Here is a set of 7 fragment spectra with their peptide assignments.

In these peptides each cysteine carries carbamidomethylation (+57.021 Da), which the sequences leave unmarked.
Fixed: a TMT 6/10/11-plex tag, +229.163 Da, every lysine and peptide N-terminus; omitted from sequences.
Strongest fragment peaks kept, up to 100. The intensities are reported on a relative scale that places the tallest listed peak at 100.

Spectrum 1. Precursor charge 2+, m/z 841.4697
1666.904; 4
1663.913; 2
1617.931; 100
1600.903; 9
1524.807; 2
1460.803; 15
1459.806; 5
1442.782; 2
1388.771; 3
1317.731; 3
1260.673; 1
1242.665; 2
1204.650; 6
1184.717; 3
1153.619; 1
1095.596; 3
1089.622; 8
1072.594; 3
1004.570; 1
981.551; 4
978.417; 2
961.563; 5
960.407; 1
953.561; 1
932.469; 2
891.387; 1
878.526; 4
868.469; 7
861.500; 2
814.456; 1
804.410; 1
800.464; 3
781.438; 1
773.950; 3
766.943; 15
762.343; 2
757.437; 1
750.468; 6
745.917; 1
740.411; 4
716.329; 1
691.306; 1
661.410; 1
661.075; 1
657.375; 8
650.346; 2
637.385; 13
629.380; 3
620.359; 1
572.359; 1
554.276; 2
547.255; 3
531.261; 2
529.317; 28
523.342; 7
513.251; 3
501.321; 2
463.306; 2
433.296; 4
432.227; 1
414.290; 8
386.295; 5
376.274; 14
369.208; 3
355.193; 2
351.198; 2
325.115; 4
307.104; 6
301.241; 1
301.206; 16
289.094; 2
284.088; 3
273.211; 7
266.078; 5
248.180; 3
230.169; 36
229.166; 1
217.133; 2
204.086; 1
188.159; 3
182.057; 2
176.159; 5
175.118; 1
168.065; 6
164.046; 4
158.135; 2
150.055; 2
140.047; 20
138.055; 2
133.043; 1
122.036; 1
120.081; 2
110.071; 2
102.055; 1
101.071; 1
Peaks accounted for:
- 101.071: imm. Q
- 120.081: imm. F
- 230.169: tag ion
- 273.211: a1
- 301.206: b1
- 376.274: y1
- 386.295: a2
- 414.290: b2
- 501.321: a3
- 523.342: y2
- 529.317: b3
- 620.359: y3-NH3
- 629.380: a4
- 637.385: y3
- 657.375: b4
- 740.411: b5-CH4SO
- 750.468: y4
- 804.410: b5
- 861.500: y5-NH3
- 868.469: b6-CH4SO
- 878.526: y5
- 932.469: b6
- 961.563: y6-CH4SO
- 981.551: b7-CH4SO
- 1089.622: y7-CH4SO
- 1095.596: b8-CH4SO
- 1153.619: y7
- 1204.650: y8-CH4SO
- 1242.665: b9-CH4SO
- 1317.731: y9-CH4SO
Likeliest peptide: AIDQM(+15.99)QINFK
Reliability: almost certain
Other contenders: none close

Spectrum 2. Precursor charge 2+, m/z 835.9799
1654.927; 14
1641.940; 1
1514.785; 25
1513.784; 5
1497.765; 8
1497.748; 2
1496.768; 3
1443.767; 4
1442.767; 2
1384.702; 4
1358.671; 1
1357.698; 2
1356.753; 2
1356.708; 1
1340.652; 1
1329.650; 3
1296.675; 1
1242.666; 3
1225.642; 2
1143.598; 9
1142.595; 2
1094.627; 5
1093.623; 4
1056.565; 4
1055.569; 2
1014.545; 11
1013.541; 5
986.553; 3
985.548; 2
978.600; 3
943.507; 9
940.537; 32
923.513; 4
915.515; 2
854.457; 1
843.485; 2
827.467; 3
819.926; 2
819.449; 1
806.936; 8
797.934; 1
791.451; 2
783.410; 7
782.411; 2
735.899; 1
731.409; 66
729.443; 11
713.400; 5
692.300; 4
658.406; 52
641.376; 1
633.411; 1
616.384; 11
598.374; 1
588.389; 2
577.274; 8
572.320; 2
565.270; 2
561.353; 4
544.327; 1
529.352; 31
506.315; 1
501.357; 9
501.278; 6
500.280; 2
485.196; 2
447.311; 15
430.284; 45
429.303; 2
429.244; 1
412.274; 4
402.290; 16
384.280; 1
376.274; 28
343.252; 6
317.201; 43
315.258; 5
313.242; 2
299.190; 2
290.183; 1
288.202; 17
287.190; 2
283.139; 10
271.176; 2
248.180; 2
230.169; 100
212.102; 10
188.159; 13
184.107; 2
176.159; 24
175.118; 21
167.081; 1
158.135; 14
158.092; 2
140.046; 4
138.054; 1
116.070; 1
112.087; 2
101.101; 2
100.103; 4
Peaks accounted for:
- 184.107: internal PN-CO
- 212.102: internal PN
- 230.169: tag ion
- 283.139: internal PNA
- 317.201: b1
- 376.274: y1
- 402.290: a2
- 412.274: b2-H2O
- 429.303: y2-H2O
- 430.284: b2
- 447.311: y2
- 501.357: a3
- 529.352: b3
- 544.327: y3-NH3
- 561.353: y3
- 565.270: internal PNAPNA
- 588.389: a4
- 598.374: b4-H2O
- 616.384: b4
- 641.376: y4-NH3
- 658.406: y4
- 713.400: b5-H2O
- 729.443: y5
- 731.409: b5
- 827.467: p-NH3(2+)
- 843.485: y6
- 923.513: y7-NH3
- 940.537: y7
- 985.548: a8
- 1013.541: b8
- 1055.569: y8
- 1142.595: y9
Likeliest peptide: SLVSDPNAPNAK
Reliability: almost certain
Other contenders: none close

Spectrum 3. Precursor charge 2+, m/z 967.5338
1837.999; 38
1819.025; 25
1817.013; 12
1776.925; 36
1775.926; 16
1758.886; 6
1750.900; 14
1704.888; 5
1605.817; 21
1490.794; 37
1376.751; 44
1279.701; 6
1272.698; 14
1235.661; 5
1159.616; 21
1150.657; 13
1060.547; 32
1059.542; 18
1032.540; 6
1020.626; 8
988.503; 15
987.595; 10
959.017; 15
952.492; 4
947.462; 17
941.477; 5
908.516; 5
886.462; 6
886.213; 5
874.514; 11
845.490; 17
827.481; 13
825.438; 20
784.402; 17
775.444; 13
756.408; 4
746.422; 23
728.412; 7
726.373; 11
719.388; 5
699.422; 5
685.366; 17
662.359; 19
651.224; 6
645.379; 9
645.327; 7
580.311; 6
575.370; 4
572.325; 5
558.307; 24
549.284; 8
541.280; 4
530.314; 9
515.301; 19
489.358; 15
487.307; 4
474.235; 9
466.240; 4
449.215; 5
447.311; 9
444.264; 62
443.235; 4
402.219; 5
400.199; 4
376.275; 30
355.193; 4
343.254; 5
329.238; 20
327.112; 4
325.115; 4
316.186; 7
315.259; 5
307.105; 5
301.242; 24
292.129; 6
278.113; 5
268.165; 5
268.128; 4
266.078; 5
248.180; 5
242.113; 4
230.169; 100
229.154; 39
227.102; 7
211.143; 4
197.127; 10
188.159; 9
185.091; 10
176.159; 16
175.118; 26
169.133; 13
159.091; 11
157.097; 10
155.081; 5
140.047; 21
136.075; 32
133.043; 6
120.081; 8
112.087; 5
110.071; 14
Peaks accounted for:
- 112.087: imm. R-NH3
- 136.075: imm. Y
- 175.118: y1
- 230.169: tag ion
- 301.242: a1
- 329.238: b1
- 444.264: b2
- 449.215: y3-NH3
- 466.240: y3
- 530.314: a3
- 541.280: b3-NH3
- 558.307: b3
- 645.327: y5-NH3
- 662.359: y5
- 756.408: a5
- 775.444: y6
- 784.402: b5
- 874.514: y7
- 947.462: b6
- 959.017: p-NH3(2+)
- 987.595: y8
- 1060.547: b7
- 1150.657: y9
- 1159.616: b8
- 1272.698: b9
- 1279.701: y10
- 1376.751: y11
- 1490.794: y12
- 1605.817: y13
Likeliest peptide: VDNPEYLVLPVYQR
Reliability: almost certain
Other contenders: none close

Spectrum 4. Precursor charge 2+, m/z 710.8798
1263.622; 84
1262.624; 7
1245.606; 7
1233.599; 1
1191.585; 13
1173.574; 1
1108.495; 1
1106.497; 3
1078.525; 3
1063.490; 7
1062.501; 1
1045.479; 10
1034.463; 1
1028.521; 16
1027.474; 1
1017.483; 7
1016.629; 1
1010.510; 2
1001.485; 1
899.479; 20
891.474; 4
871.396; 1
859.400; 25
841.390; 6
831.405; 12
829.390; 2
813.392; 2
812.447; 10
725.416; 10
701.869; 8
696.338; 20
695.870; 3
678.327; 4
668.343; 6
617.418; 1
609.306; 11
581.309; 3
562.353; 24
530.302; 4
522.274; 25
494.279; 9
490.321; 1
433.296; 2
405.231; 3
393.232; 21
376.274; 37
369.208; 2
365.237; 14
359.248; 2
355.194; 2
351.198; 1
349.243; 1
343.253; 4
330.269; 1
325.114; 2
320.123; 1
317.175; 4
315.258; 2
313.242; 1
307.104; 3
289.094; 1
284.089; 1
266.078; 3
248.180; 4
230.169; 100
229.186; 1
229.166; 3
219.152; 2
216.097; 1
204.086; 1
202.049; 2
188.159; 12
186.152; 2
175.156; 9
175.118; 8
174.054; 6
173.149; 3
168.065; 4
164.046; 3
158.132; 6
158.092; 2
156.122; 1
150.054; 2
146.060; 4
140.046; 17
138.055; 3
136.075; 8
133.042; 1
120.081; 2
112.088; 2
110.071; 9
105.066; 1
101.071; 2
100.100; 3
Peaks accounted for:
- 136.075: imm. Y
- 230.169: tag ion
- 359.248: y1-NH3
- 365.237: a1
- 376.274: y1
- 393.232: b1
- 494.279: a2
- 522.274: b2
- 562.353: y2
- 581.309: a3
- 609.306: b3
- 668.343: a4
- 678.327: b4-H2O
- 696.338: b4
- 701.869: p-H2O(2+)
- 725.416: y3
- 812.447: y4
- 831.405: a5
- 841.390: b5-H2O
- 859.400: b5
- 899.479: y5
- 1010.510: y6-H2O
- 1017.483: a6
- 1027.474: b6-H2O
- 1028.521: y6
- 1045.479: b6
Likeliest peptide: YESSYWK
Reliability: almost certain
Other contenders: none close

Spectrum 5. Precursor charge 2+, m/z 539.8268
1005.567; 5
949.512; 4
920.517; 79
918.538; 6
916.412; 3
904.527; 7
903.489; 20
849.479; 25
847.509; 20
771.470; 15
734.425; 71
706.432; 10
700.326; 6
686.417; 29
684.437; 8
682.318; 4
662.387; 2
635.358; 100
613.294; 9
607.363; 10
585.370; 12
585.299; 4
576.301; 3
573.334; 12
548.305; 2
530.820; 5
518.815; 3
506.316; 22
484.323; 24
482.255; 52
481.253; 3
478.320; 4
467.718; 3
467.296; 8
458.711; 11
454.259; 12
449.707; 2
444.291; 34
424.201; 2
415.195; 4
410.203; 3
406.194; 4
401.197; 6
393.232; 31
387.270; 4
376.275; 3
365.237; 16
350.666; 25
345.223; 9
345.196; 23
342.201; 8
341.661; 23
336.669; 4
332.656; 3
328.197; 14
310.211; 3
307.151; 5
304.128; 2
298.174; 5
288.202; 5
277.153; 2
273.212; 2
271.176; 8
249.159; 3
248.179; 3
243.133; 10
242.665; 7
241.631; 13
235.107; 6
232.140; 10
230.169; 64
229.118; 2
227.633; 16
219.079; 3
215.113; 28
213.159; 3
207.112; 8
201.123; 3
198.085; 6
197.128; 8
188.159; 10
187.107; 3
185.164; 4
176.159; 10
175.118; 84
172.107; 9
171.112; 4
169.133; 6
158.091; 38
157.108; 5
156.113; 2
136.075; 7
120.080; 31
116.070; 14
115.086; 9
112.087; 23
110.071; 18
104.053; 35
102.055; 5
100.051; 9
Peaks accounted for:
- 102.055: imm. E
- 112.087: imm. R-NH3
- 136.075: imm. Y
- 157.108: y1-H2O
- 158.091: y1-NH3
- 175.118: y1
- 215.113: y2-NH3
- 230.169: tag ion
- 232.140: y2
- 328.197: y3-NH3
- 342.201: internal LEV
- 345.223: y3
- 365.237: a1
- 393.232: b1
- 444.291: y4
- 478.320: a2
- 506.316: b2
- 530.820: p-H2O(2+)
- 573.334: y5
- 607.363: a3
- 635.358: b3
- 686.417: y6
- 706.432: a4
- 734.425: b4
- 847.509: b5
- 904.527: b6
Likeliest peptide: YLEVLGR
Reliability: almost certain
Other contenders: none close

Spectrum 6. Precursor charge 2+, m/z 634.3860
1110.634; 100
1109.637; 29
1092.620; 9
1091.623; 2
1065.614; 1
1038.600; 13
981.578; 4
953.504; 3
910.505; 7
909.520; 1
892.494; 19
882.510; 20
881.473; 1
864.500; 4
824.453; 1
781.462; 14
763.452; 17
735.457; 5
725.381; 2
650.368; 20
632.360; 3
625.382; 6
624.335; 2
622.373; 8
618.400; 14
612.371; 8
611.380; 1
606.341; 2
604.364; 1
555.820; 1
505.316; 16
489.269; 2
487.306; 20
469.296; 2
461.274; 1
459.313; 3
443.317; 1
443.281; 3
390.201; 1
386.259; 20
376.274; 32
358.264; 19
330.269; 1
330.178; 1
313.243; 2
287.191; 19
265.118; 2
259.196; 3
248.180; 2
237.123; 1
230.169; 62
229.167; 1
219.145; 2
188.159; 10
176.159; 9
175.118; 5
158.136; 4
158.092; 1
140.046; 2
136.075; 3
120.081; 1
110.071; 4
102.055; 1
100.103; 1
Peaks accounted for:
- 102.055: imm. E
- 136.075: imm. Y
- 230.169: tag ion
- 237.123: internal TY-CO
- 259.196: a1
- 265.118: internal TY
- 287.191: b1
- 358.264: a2
- 376.274: y1
- 386.259: b2
- 459.313: a3
- 469.296: b3-H2O
- 487.306: b3
- 505.316: y2
- 618.400: y3
- 622.373: a4
- 625.382: p-H2O(2+)
- 632.360: b4-H2O
- 650.368: b4
- 735.457: a5
- 763.452: b5
- 781.462: y4
- 864.500: y5-H2O
- 882.510: y5
- 892.494: b6
- 981.578: y6
Likeliest peptide: GVTYLEK
Reliability: almost certain
Other contenders: none close

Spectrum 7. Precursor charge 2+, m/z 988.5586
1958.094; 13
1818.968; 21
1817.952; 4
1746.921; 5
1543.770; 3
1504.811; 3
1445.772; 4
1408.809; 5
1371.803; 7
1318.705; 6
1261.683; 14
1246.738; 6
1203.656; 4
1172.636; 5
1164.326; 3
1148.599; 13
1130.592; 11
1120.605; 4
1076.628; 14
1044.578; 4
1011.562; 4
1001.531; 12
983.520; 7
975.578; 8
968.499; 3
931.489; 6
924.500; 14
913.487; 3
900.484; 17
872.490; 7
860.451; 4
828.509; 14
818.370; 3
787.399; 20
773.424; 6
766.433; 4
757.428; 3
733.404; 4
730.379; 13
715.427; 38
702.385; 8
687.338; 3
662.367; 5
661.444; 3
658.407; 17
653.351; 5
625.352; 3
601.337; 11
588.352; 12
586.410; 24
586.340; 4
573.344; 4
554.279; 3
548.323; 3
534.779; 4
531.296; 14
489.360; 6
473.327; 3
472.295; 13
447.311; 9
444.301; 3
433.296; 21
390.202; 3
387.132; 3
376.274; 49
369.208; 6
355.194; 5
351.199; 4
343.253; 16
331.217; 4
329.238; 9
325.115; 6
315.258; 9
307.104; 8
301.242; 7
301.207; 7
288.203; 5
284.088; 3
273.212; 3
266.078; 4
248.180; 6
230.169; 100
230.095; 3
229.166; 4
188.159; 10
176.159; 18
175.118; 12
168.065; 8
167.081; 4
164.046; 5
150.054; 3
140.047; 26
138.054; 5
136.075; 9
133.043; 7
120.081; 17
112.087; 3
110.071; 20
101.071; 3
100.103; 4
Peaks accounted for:
- 120.081: imm. F
- 230.169: tag ion
- 315.258: a1
- 343.253: b1
- 376.274: y1
- 444.301: a2
- 447.311: y2
- 472.295: b2
- 573.344: a3
- 601.337: b3
- 658.407: y4
- 702.385: a4
- 715.427: y5
- 730.379: b4
- 787.399: b5
- 828.509: y6
- 872.490: a6
- 900.484: b6
- 975.578: y7
- 983.520: b7-H2O
- 1001.531: b7
- 1076.628: y8
- 1120.605: a8
- 1130.592: b8-H2O
- 1148.599: b8
- 1246.738: y10
- 1261.683: b9
- 1318.705: b10
- 1504.811: y12
Likeliest peptide: LEEEGITFIGPNAK
Reliability: almost certain
Other contenders: none close

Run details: Origin (species): Nematostella vectensis. Proteins were digested with trypsin. MS instrument: Q Exactive.